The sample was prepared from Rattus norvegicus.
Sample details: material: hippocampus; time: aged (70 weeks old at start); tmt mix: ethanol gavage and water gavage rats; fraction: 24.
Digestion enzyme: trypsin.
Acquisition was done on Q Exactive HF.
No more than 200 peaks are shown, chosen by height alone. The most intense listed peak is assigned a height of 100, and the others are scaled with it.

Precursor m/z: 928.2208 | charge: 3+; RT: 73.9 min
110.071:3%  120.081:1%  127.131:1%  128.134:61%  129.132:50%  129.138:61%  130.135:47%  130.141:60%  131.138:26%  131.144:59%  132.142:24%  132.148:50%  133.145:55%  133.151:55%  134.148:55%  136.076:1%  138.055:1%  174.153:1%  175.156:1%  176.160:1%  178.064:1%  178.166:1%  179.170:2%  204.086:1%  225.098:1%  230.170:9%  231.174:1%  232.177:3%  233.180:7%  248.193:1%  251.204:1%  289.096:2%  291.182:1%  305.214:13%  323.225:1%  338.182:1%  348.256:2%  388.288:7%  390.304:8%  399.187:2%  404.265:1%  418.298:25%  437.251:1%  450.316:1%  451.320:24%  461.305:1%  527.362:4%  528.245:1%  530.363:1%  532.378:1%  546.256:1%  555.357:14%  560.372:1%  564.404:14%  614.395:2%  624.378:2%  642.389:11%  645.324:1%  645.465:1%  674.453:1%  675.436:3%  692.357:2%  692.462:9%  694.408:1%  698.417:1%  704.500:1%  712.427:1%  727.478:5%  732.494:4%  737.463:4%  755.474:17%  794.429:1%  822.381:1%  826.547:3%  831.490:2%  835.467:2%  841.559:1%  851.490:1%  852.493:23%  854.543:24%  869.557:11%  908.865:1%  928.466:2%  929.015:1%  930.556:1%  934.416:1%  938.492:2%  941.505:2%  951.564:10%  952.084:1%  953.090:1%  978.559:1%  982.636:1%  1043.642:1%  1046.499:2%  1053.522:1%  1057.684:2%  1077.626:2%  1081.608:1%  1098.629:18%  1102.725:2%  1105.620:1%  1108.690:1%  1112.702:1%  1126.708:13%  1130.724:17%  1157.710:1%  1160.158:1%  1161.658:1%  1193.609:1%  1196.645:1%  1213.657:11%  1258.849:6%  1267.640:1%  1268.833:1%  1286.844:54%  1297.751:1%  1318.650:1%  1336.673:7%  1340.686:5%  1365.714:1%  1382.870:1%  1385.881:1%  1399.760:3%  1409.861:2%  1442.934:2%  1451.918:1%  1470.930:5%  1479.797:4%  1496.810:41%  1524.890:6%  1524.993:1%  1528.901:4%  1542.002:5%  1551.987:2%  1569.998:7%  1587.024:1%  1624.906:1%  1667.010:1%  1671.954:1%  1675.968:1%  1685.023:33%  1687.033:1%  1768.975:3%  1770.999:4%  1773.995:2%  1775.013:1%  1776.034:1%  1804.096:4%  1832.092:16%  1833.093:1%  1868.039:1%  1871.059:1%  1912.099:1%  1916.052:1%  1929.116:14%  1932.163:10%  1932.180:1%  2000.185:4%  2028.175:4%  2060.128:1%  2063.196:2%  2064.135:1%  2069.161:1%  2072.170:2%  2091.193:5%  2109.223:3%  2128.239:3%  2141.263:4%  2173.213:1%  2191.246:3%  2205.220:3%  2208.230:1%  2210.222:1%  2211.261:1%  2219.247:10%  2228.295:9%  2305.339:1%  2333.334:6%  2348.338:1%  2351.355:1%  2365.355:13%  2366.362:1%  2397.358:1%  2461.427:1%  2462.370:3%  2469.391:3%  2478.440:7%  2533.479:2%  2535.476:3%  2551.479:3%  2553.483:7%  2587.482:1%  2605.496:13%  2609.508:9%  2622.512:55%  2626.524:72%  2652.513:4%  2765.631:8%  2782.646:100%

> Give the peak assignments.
{"110.07": "H immonium", "120.08": "F immonium", "127.13": "tag reporter", "128.13": "tag reporter", "129.13": "tag reporter", "129.14": "tag reporter", "130.14": "tag reporter", "130.14": "tag reporter", "131.14": "tag reporter", "131.14": "tag reporter", "132.14": "tag reporter", "132.15": "tag reporter", "133.15": "tag reporter", "133.15": "tag reporter", "134.15": "tag reporter", "225.10": "int(HS)", "289.10": "int(C(+57.02)Q)", "305.21": "whole tag", "338.18": "int(HSL)", "390.30": "a1", "399.19": "int(PSVD)", "418.30": "b1", "437.25": "int(HSLV)", "451.32": "y1", "527.36": "a2", "530.36": "int(K(+304.21)P)", "532.38": "int(VK(+304.21))", "546.26": "int(PSVDF)", "555.36": "b2", "564.40": "y2", "614.40": "a3", "624.38": "b3-H2O", "642.39": "b3", "645.32": "int(PSVDFV)", "645.47": "int(LVK(+304.21))", "674.45": "y3-H2O", "675.44": "y3-NH3", "692.46": "y3", "727.48": "a4", "732.49": "int(SLVK(+304.21))", "737.46": "b4-H2O", "755.47": "b4", "826.55": "a5", "835.47": "y4-NH3", "852.49": "y4", "854.54": "b5", "951.56": "y5", "1081.61": "y6-NH3", "1098.63": "y6", "1213.66": "y7", "1258.85": "a6", "1268.83": "b6-H2O", "1286.84": "b6", "1399.76": "y9", "1442.93": "a8", "1470.93": "b8", "1479.80": "y10-NH3", "1496.81": "y10", "1542.00": "a9", "1551.99": "b9-H2O", "1570.00": "b9", "1667.01": "b10-H2O", "1685.02": "b10", "1804.10": "a11", "1832.09": "b11", "1833.09": "b11 isotope", "1912.10": "y11-NH3", "1929.12": "y11", "2028.18": "y12", "2063.20": "a13", "2091.19": "b13", "2141.26": "y13", "2191.25": "a14", "2211.26": "y14-NH3", "2219.25": "b14", "2228.30": "y14", "2348.34": "y15-NH3", "2365.36": "y15", "2366.36": "y15 isotope", "2782.65": "p"}

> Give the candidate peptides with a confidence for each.
1) (+304.21)-LHSLVK(+304.21)PSVDFVC(+57.02)QLK(+304.21), probability 99%

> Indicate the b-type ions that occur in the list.
b1, b2, b3, b4, b5, b6, b8, b9, b10, b11, b13 and b14.

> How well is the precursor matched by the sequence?
The expected m/z is 928.2205, making the error +0.3 ppm.

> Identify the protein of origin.
Glutathione S-transferase LANCL1 (Lancl1, Q9QX69), residues 240 to 255.